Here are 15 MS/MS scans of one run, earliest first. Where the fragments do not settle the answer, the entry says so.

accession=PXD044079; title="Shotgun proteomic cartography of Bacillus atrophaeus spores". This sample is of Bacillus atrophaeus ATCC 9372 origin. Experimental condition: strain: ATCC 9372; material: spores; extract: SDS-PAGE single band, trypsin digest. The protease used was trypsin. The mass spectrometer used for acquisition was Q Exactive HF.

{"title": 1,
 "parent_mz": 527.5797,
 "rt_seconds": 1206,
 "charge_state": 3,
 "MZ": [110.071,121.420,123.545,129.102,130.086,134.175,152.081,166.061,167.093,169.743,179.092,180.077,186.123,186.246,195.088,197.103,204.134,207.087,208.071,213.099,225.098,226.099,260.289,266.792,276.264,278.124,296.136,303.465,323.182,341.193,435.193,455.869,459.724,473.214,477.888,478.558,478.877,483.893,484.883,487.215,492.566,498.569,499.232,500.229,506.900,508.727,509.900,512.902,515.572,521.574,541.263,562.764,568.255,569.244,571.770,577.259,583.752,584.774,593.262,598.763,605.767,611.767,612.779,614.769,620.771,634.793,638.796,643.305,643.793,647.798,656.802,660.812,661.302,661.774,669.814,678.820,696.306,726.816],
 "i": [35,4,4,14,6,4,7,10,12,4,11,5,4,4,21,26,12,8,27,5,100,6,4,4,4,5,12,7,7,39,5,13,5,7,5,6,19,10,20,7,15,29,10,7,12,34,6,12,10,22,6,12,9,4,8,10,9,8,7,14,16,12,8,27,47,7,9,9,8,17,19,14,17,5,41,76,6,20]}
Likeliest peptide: SHANIGTIGHVDHGK plus a calcium ion in place of two protons (+37.947 Da), site not determined
Conf.: low
Not ruled out: none found
Identified fragments:
204.134	y2
341.193	y3
643.305	y12(2+)
678.820	y13(2+)
498.569	y14(3+)
225.098	b2
296.136	b3
620.771	b12(2+)
129.102	y1-H2O
130.086	y1-NH3
186.123	y2-H2O
323.182	y3-H2O
634.793	y12-NH3(2+)
669.814	y13-H2O(2+)
207.087	b2-H2O
278.124	b3-H2O
611.767	b12-H2O(2+)
197.103	a2
521.574	parent-H2O(3+)
167.093	internal-GH-CO
195.088	internal-GH
110.071	H immonium

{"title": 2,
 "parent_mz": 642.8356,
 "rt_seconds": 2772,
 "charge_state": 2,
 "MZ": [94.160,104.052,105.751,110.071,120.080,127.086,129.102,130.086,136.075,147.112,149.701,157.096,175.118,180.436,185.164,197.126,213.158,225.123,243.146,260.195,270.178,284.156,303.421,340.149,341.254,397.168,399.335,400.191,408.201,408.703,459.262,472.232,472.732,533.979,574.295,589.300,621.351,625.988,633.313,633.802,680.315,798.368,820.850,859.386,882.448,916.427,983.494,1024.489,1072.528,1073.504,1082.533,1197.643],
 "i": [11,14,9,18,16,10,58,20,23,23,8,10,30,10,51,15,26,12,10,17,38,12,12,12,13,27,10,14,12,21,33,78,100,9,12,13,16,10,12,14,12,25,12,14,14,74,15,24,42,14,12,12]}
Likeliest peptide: VIGVGGGGNN[Deamidated]AVNR
Conf.: fairly high
Not ruled out: VIGVGGGGNNAVN[Deamidated]R (very low)
Same sequence; the site is what is uncertain.
Identified fragments under the best match:
175.118	y1
459.262	y4
574.295	y5
859.386	y9
916.427	y10
1072.528	y12
213.158	b2
270.178	b3
185.164	a2

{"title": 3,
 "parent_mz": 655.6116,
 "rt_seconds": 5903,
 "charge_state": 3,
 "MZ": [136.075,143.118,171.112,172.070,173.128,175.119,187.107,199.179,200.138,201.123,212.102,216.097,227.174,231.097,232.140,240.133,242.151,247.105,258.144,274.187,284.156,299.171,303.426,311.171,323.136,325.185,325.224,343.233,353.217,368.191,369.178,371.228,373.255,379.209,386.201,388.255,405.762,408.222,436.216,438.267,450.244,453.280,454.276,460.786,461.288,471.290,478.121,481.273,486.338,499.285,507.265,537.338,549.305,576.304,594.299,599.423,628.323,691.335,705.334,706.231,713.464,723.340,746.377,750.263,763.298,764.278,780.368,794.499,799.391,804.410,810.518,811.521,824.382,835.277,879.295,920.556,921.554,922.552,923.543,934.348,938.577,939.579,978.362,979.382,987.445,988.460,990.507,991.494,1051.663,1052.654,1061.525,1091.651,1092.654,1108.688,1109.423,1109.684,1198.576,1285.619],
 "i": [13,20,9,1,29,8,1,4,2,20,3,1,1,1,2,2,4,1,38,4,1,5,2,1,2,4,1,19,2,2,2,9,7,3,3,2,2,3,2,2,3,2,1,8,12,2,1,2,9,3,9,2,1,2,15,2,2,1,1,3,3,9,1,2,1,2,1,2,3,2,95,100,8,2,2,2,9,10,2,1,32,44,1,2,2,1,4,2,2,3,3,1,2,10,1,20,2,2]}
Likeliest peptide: GNPTVEVEVYTESGAFGR, carrying an iron(III) ion in place of three protons (+52.911 Da) at an undetermined site
Conf.: low
Not ruled out: none found
Identified fragments:
175.119	y1
232.140	y2
379.209	y3
450.244	y4
507.265	y5
594.299	y6
723.340	y7
824.382	y8
987.445	y9
172.070	b2
750.263	b7
879.295	b8
978.362	b9
705.334	y7-H2O
136.075	Y immonium

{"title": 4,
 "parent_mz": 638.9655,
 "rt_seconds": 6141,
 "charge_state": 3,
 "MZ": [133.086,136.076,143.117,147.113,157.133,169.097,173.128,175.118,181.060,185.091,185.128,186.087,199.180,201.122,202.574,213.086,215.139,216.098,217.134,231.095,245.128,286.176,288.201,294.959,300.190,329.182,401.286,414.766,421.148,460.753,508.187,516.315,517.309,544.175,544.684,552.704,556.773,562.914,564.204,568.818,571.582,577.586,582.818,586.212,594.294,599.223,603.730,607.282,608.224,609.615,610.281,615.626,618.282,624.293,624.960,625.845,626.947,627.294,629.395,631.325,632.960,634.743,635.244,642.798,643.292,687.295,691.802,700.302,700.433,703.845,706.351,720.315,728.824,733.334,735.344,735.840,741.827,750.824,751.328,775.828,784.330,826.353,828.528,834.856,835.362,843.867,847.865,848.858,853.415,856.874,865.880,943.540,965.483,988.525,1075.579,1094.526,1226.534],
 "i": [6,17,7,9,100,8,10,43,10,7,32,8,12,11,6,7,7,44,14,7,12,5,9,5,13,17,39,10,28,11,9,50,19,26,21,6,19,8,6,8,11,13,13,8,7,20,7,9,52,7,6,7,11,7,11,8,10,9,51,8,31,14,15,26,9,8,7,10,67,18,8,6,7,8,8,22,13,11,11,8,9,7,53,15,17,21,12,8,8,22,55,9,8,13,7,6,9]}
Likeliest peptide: ALTETDGDMDKAIDLLR, carrying a calcium ion in place of two protons (+37.947 Da) at an undetermined site
Conf.: fairly high
Not ruled out: none found
Identified fragments:
175.118	y1
288.201	y2
401.286	y3
516.315	y4
629.395	y5
700.433	y6
828.528	y7
414.766	y7(2+)
642.798	y11(2+)
865.880	y15(2+)
577.586	y15(3+)
185.128	b2
286.176	b3
608.224	b11(2+)
691.802	y12-NH3(2+)
741.827	y13-H2O(2+)
856.874	y15-H2O(2+)
599.223	b11-H2O(2+)
634.743	b12-H2O(2+)
157.133	a2
632.960	parent-H2O(3+)
213.086	internal-TE-H2O
215.139	internal-LT
231.095	internal-TE
635.244	b12-H2O(2+) 13C

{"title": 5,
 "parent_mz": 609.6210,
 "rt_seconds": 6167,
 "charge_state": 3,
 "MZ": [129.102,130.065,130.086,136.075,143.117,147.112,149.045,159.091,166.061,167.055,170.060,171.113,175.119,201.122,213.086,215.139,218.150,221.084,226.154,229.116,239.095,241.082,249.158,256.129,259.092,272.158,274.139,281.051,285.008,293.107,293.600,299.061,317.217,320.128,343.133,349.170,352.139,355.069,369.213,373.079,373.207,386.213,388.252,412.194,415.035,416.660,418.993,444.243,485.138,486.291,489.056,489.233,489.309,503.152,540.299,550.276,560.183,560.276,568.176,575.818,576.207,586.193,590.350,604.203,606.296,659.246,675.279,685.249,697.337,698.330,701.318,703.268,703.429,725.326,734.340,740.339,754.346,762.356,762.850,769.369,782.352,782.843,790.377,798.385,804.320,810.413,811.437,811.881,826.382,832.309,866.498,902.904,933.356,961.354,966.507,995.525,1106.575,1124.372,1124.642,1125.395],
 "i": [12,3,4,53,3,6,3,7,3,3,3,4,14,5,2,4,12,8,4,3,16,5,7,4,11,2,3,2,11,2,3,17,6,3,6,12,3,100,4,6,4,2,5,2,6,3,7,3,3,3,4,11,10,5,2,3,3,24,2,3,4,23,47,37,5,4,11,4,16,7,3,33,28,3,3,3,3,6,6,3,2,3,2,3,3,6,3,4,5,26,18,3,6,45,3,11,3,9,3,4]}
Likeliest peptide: M[Oxidation]D[Dehydrated]NGSTVEEYITTAVAK
Conf.: low
Not ruled out: M[Oxidation]DNGS[Dehydrated]TVEEYITTAVAK (very low); M[Oxidation]DNGST[Dehydrated]VEEYITTAVAK (very low)
Same sequence; the site is what is uncertain.
Identified fragments under the best match:
147.112	y1
218.150	y2
317.217	y3
388.252	y4
489.309	y5
590.350	y6
703.429	y7
866.498	y8
995.525	y9
503.152	b5
604.203	b6
703.268	b7
832.309	b8
961.354	b9
129.102	y1-H2O
130.086	y1-NH3
201.122	y2-NH3
1106.575	y10-H2O
485.138	b5-H2O
586.193	b6-H2O
685.249	b7-H2O
576.207	a6
804.320	a8
933.356	a9
143.117	internal-AV-CO
171.113	internal-AV
215.139	internal-IT
229.116	internal-VE
241.082	internal-EE-H2O
256.129	internal-TTA-H2O
259.092	internal-EE
272.158	internal-TAV
274.139	internal-TTA
373.207	internal-TTAV
136.075	Y immonium

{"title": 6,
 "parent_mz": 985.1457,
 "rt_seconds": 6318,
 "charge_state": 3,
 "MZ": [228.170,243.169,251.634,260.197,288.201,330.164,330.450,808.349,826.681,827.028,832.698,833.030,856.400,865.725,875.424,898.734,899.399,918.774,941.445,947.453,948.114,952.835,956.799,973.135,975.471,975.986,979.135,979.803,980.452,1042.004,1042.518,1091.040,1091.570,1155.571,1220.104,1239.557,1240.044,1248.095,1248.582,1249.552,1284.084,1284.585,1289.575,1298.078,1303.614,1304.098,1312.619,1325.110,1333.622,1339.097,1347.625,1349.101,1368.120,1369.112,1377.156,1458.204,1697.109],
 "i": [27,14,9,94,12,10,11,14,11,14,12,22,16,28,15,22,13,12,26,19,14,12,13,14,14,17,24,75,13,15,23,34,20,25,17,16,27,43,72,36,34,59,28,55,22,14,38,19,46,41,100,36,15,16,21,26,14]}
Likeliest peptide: SLEEGQEVSFEIVEGNRGPQASNVVKL with a calcium ion in place of two protons (+37.947 Da); the site is not settled
Conf.: low
Not ruled out: none found
Identified fragments:
260.197	y2
1091.040	y20(2+)
1155.571	y21(2+)
1248.095	y23(2+)
1312.619	y24(2+)
875.424	y24(3+)
1377.156	y25(2+)
330.164	b3
1298.078	b24(2+)
1347.625	b25(2+)
243.169	y2-NH3
1303.614	y24-H2O(2+)
1304.098	y24-NH3(2+)
1368.120	y25-H2O(2+)
1239.557	b23-H2O(2+)
1240.044	b23-NH3(2+)
1289.575	b24-NH3(2+)
1339.097	b25-NH3(2+)
979.135	parent-H2O(3+)
228.170	internal-VK

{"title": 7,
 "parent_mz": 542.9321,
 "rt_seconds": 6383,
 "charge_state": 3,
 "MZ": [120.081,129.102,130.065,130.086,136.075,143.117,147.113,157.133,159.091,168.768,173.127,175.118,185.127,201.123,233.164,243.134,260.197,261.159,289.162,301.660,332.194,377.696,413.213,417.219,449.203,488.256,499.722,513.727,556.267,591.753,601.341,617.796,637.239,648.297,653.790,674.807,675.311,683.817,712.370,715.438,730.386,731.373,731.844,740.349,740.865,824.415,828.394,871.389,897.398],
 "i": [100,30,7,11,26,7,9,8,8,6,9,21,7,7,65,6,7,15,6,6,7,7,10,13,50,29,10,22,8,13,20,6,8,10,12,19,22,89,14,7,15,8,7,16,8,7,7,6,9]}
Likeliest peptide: FIAILGEDELAQNR + a calcium ion in place of two protons (+37.947 Da) (site open)
Conf.: fairly high
Not ruled out: none found
Identified fragments:
175.118	y1
289.162	y2
417.219	y3
488.256	y4
601.341	y5
730.386	y6
591.753	y10(2+)
648.297	y11(2+)
683.817	y12(2+)
740.349	y13(2+)
261.159	b2
332.194	b3
897.398	b8
712.370	y6-H2O
828.394	y7-NH3
674.807	y12-H2O(2+)
675.311	y12-NH3(2+)
731.844	y13-NH3(2+)
233.164	a2
157.133	internal-IA-CO
185.127	internal-IA
243.134	internal-EL
120.081	F immonium

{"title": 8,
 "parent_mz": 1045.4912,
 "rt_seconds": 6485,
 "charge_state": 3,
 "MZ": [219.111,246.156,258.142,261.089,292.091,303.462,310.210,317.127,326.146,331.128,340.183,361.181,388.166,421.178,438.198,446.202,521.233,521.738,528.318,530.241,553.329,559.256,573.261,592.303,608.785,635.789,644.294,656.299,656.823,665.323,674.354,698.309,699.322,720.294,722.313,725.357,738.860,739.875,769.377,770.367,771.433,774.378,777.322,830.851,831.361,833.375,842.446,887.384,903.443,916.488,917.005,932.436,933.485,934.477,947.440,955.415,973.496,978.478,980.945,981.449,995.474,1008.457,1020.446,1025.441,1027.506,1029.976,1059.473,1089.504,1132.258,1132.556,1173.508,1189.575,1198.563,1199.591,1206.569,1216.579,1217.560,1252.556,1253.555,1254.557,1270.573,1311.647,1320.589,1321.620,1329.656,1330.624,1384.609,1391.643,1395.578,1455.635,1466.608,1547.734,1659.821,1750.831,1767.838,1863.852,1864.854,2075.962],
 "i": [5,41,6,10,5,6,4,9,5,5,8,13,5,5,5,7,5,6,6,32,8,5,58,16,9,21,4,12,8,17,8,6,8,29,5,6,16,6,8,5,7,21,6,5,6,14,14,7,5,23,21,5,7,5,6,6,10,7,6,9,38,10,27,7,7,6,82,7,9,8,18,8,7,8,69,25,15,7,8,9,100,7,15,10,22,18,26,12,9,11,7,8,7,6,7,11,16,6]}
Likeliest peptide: EMVQSMAKDPVIFAMANPNPEIM[Oxidation]PDDAR picked at isotope +1
Conf.: high
Not ruled out: none found
Identified fragments:
246.156	y2
361.181	y3
573.261	y5
720.294	y6
833.375	y7
1059.473	y9
530.241	y9(2+)
1173.508	y10
1270.573	y11
635.789	y11(2+)
1384.609	y12
1455.635	y13
261.089	b2
777.322	b7
1020.446	b9
559.256	b10(2+)
1216.579	b11
608.785	b11(2+)
1329.656	b12
665.323	b12(2+)
738.860	b13(2+)
1547.734	b14
774.378	b14(2+)
1863.852	b17
932.436	b17(2+)
656.299	y6-CH4SO
769.377	y7-CH4SO
995.474	y9-CH4SO
521.233	y9-H2O(2+)
521.738	y9-NH3(2+)
1206.569	y11-CH4SO
1252.556	y11-H2O
1253.555	y11-NH3
1391.643	y13-CH4SO
1198.563	b11-H2O
1311.647	b12-H2O
656.823	b12-NH3(2+)
1320.589	b24-H2O(2+)
219.111	internal-FA
310.210	internal-PVI
317.127	internal-MAN
326.146	internal-NPN
340.183	internal-PEI
388.166	internal-AMAN
438.198	internal-PNPE
446.202	internal-MVQS
528.318	internal-PVIFA
1254.557	y11-NH3 13C
1864.854	b17 13C

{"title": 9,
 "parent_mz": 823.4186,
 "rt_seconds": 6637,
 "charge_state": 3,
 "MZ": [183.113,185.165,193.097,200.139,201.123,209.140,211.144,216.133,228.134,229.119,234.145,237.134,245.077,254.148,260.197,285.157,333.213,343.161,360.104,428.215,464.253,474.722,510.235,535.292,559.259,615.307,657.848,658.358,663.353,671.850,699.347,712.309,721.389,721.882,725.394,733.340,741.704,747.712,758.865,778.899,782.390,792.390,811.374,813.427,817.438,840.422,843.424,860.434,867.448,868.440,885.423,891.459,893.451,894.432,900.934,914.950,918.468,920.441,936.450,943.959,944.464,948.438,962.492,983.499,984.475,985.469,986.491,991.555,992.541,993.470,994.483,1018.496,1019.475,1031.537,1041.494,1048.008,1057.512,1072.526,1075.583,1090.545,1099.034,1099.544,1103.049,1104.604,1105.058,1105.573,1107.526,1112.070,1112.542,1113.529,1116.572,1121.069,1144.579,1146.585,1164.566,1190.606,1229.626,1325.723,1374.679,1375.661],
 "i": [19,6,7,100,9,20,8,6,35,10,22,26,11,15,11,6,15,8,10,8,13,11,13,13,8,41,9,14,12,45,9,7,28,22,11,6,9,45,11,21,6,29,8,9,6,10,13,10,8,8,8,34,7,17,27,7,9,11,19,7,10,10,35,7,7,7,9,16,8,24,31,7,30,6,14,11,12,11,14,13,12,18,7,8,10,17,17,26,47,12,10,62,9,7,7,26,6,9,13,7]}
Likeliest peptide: NIPGVTVVQADGINVLDVVNHEK with a calcium ion in place of two protons (+37.947 Da) (unlocalised)
Conf.: low
Not ruled out: none found
Identified fragments:
725.394	y6
840.422	y7
894.432	y16(2+)
943.959	y17(2+)
994.483	y18(2+)
1072.526	y20(2+)
1121.069	y21(2+)
747.712	y21(3+)
228.134	b2
510.235	y4-NH3
885.423	y16-H2O(2+)
985.469	y18-H2O(2+)
1112.070	y21-H2O(2+)
1112.542	y21-NH3(2+)
464.253	b5-NH3
200.139	a2
254.148	internal-PGV
285.157	internal-GIN
428.215	internal-DVVN
944.464	y17(2+) 13C

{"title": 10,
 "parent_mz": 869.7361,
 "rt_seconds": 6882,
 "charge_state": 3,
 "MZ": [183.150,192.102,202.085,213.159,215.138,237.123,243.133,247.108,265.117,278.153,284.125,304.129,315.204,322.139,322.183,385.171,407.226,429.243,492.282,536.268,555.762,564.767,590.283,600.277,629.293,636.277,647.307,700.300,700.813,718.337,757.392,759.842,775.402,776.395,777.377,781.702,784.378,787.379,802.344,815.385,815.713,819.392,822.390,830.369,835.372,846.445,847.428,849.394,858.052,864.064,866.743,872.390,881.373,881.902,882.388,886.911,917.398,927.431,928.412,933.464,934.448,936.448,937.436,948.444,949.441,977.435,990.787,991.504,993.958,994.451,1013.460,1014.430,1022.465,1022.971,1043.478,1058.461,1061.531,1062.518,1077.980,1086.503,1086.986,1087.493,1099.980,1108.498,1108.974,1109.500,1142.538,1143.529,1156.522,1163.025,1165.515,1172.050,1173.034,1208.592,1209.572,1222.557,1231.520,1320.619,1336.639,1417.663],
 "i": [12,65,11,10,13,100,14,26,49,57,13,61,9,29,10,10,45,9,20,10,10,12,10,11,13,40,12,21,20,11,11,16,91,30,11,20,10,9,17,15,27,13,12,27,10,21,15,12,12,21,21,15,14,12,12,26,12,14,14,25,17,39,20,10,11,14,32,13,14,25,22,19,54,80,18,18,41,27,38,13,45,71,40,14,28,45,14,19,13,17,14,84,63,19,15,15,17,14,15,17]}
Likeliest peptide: YTGLEGDVLGIDQFGASAPGETIMK and a calcium ion in place of two protons (+37.947 Da), position not fixed by the fragments
Conf.: fairly high
Not ruled out: none found
Identified fragments:
278.153	y2
492.282	y4
775.402	y7
846.445	y8
933.464	y9
1061.531	y11
1208.592	y12
1336.639	y13
830.369	y16(2+)
886.911	y17(2+)
936.448	y18(2+)
993.958	y19(2+)
1022.465	y20(2+)
1086.986	y21(2+)
1143.529	y22(2+)
1172.050	y23(2+)
781.702	y23(3+)
1222.557	y24(2+)
265.117	b2
322.139	b3
835.372	b8
757.392	y7-H2O
927.431	y18-H2O(2+)
1013.460	y20-H2O(2+)
1077.980	y21-H2O(2+)
1163.025	y23-H2O(2+)
247.108	b2-H2O
304.129	b3-H2O
237.123	a2
864.064	parent-NH3(3+)
213.159	internal-VL
215.138	internal-TI
243.133	internal-LE
284.125	internal-PGE
385.171	internal-PGET
629.293	internal-PGETIM
994.451	y19(2+) 13C
1022.971	y20(2+) 13C
1087.493	y21(2+) 13C

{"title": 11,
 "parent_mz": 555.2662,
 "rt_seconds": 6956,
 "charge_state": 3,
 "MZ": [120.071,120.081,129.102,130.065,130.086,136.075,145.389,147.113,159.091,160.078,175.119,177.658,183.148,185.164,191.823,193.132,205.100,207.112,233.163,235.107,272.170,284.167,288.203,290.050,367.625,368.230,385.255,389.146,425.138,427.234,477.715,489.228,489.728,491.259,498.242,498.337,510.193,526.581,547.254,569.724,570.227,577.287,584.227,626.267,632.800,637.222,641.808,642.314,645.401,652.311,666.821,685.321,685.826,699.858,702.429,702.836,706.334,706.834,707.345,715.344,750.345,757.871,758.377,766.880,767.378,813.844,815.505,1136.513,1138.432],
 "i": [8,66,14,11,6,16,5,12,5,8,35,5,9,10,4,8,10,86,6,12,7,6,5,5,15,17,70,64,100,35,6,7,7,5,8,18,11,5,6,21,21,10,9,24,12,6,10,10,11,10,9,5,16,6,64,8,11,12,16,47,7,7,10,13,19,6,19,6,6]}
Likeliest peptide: SFFEANDIGFIPLR and a calcium ion in place of two protons (+37.947 Da), position not fixed by the fragments
Conf.: fairly high
Not ruled out: none found
Identified fragments:
175.119	y1
288.203	y2
385.255	y3
193.132	y3(2+)
498.337	y4
645.401	y5
702.429	y6
815.505	y7
577.287	y10(2+)
641.808	y11(2+)
715.344	y12(2+)
235.107	b2
368.230	y3-NH3
632.800	y11-H2O(2+)
706.334	y12-H2O(2+)
706.834	y12-NH3(2+)
207.112	a2
120.081	F immonium
642.314	y11(2+) 13C

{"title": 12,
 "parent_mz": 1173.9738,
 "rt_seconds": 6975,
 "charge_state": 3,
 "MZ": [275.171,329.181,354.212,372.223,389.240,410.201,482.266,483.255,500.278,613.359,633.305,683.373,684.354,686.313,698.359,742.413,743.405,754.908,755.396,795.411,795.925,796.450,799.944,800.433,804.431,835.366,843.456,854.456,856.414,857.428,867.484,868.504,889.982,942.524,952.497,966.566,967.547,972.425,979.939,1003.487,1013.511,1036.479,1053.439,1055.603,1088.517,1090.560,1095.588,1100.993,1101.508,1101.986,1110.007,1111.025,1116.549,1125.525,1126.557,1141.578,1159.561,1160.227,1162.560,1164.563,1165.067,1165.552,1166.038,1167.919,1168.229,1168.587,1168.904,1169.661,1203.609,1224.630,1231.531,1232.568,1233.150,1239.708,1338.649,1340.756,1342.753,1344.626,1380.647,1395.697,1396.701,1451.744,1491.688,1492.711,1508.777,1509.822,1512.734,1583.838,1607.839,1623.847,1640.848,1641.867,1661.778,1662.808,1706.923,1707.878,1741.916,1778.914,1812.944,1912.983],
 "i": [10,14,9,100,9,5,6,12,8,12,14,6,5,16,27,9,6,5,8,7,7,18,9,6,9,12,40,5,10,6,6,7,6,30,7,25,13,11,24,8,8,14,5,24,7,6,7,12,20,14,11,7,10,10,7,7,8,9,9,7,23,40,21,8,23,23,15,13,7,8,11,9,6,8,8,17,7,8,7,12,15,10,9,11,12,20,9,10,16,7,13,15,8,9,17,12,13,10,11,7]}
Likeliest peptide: KAEPGTVIAVEENGIVVATGNETALLVTELQPAGK picked at isotope +1
Conf.: high
Not ruled out: none found
Identified fragments:
275.171	y3
372.223	y4
500.278	y5
613.359	y6
742.413	y7
843.456	y8
942.524	y9
1055.603	y10
1239.708	y12
1340.756	y13
1583.838	y15
1640.848	y16
1741.916	y17
1812.944	y18
329.181	b3
483.255	b5
683.373	b7
796.450	b8
867.484	b9
966.566	b10
1095.588	b11
1224.630	b12
1395.697	b14
698.359	b14(2+)
1508.777	b15
754.908	b15(2+)
1607.839	b16
804.431	b16(2+)
1706.923	b17
354.212	y4-H2O
1623.847	y16-NH3
1509.822	y30-H2O(2+)
795.411	b16-H2O(2+)
795.925	b16-NH3(2+)
1396.701	b14 13C

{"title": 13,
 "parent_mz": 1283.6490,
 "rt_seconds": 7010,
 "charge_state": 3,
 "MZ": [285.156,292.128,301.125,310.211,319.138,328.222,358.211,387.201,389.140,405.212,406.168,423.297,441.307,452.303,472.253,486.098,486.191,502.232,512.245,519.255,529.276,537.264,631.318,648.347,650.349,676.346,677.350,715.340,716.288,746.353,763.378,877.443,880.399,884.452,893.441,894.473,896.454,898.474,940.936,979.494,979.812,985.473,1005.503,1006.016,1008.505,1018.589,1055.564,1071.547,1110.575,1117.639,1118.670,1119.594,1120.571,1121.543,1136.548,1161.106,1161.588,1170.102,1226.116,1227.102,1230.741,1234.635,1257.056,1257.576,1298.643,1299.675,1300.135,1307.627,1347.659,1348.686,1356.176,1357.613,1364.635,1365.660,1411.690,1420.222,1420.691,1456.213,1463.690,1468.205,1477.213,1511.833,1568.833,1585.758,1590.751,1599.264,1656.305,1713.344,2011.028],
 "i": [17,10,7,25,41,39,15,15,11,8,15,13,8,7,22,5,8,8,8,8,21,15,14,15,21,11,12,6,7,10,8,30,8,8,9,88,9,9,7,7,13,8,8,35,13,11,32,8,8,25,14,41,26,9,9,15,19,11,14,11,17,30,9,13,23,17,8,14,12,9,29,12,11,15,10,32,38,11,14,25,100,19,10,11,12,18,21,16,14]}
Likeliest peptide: LLTLPEHTLVLSGHGPETDVQTEQDQNPFLNGFSL picked at isotope +2
Conf.: high
Not ruled out: none found
Identified fragments:
537.264	y5
650.349	y6
894.473	y8
1008.505	y9
1365.660	y25(2+)
1590.751	y29(2+)
328.222	b3
441.307	b4
1018.589	b9
1230.741	b11
1511.833	b14
2011.028	b19
1006.016	b19(2+)
1055.564	b20(2+)
1119.594	b21(2+)
1170.102	b22(2+)
1234.635	b23(2+)
1298.643	b24(2+)
1356.176	b25(2+)
1420.222	b26(2+)
1477.213	b27(2+)
1599.264	b29(2+)
405.212	y4-H2O
519.255	y5-H2O
877.443	y8-NH3
1257.056	y23-NH3(2+)
310.211	b3-H2O
423.297	b4-H2O
1110.575	b21-H2O(2+)
1161.106	b22-H2O(2+)
1161.588	b22-NH3(2+)
1226.116	b23-NH3(2+)
1347.659	b25-NH3(2+)
1411.690	b26-NH3(2+)
1468.205	b27-H2O(2+)
285.156	internal-LNG
292.128	internal-GFS
319.138	internal-NGF
358.211	internal-PFL
406.168	internal-NGFS
472.253	internal-NPFL
486.191	internal-QDQN
529.276	internal-PFLNG
676.346	internal-PFLNGF
677.350	internal-PFLNGF 13C

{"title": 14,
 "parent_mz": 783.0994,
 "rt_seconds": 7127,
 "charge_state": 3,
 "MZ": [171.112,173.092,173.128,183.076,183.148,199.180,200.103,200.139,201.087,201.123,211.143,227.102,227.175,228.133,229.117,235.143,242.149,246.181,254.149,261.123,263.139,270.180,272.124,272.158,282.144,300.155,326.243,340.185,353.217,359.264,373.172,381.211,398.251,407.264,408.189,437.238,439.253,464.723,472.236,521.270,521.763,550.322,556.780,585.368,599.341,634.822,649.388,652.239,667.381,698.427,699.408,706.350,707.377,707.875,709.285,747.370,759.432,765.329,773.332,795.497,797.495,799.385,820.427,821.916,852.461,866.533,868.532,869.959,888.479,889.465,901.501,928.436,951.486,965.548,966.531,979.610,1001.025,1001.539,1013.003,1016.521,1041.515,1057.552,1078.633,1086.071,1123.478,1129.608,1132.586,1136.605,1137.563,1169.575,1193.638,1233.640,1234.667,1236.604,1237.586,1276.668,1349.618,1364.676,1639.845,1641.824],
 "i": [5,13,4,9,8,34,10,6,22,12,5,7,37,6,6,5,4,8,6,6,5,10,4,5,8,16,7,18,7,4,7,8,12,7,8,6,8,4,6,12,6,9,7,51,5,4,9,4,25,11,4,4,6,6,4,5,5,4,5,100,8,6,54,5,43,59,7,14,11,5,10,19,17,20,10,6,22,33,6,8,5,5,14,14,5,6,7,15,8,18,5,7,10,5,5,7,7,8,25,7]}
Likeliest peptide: TALQNGDVELAGVLLGQPYFIK picked at isotope +1
Conf.: fairly high
Not ruled out: none found
Identified fragments:
407.264	y3
667.381	y5
852.461	y7
965.548	y8
1078.633	y9
173.092	b2
799.385	b8
928.436	b9
1041.515	b10
1169.575	b12

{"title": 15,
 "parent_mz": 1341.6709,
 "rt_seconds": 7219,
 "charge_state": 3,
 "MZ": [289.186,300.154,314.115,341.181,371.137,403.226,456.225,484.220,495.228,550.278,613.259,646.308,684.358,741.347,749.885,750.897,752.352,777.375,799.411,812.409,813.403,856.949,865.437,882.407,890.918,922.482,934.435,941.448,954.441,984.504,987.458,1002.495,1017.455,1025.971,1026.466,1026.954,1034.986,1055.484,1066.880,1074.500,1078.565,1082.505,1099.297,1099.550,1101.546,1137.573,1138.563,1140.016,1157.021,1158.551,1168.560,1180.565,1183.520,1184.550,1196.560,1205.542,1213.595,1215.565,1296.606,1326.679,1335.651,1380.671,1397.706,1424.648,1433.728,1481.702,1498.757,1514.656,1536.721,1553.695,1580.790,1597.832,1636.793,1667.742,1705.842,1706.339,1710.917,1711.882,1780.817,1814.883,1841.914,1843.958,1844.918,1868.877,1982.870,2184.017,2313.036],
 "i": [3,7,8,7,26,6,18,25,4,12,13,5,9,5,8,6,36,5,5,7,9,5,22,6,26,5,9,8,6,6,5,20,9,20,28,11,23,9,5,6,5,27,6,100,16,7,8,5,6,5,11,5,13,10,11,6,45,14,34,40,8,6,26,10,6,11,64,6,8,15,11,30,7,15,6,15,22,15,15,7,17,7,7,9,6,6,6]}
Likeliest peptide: C[Pyro-carbamidomethyl]AVGIEPDKETIQENLSNSLMLVTALNPHIGYENAAK
Conf.: medium
Not ruled out: none found
Identified fragments:
289.186	y3
403.226	y4
752.352	y7
865.437	y8
1002.495	y9
1099.550	y10
550.278	y10(2+)
1213.595	y11
1326.679	y12
1397.706	y13
1498.757	y14
749.885	y14(2+)
1597.832	y15
799.411	y15(2+)
1710.917	y16
1841.914	y17
1078.565	y20(2+)
1705.842	y31(2+)
314.115	b3
371.137	b4
484.220	b5
613.259	b6
1183.520	b11
1296.606	b12
1424.648	b13
1553.695	b14
777.375	b14(2+)
1667.742	b15
1780.817	b16
890.918	b16(2+)
934.435	b17(2+)
1034.986	b19(2+)
2313.036	b21
1157.021	b21(2+)
984.504	y9-H2O
1082.505	y10-NH3
1196.560	y11-NH3
1380.671	y13-NH3
1481.702	y14-NH3
1580.790	y15-NH3
882.407	b16-NH3(2+)
1025.971	b19-H2O(2+)
1026.466	b19-NH3(2+)
456.225	a5
1335.651	parent-H2O(3+)
300.154	internal-GIE
341.181	internal-PDK
684.358	internal-PDKETI
1706.339	y31(2+) 13C